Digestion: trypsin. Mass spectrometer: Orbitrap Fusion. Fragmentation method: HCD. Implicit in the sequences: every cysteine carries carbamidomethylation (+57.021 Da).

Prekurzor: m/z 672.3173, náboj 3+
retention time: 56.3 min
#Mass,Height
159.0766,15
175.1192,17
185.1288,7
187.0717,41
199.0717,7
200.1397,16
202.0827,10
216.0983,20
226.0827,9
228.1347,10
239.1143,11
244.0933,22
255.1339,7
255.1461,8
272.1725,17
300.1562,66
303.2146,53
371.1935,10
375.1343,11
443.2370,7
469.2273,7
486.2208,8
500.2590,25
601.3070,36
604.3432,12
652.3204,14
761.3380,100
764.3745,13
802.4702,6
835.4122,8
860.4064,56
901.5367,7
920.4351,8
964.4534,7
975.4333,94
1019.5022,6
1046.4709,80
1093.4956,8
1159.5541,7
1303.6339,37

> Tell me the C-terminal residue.
Arginine, written R.

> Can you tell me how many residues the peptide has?
Its length is 17 residues.

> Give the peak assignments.
y(2) (303.2146) | y(11) (1303.6339) | b(2) (244.0933) | a(2) (216.0983) | y(1) (175.1192) | y(11)++ (652.3204) | y(6) (764.3745) | y(5) (604.3432) | b(3) (375.1343) | b(2)-H2O (226.0827) | y(9) (1093.4956) | y(7) (835.4122) | y(8) (964.4534) | internal MVTH (469.2273)

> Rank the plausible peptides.
NEMVTHPLEEACSVDKR
Conf.: very strong
Further peaks fit a co-eluting peptide: DALADVCTGGNPR/2 at m/z 673.31, with b(2) (187.0717) | y(2) (272.1725) | b(3) (300.1562) | b(4) (371.1935) | y(4) (443.2370) | b(5) (486.2208) | y(5) (500.2590) | y(6) (601.3070) | y(7) (761.3380) | y(8) (860.4064) | y(9) (975.4333) | y(10) (1046.4709) | y(11) (1159.5541)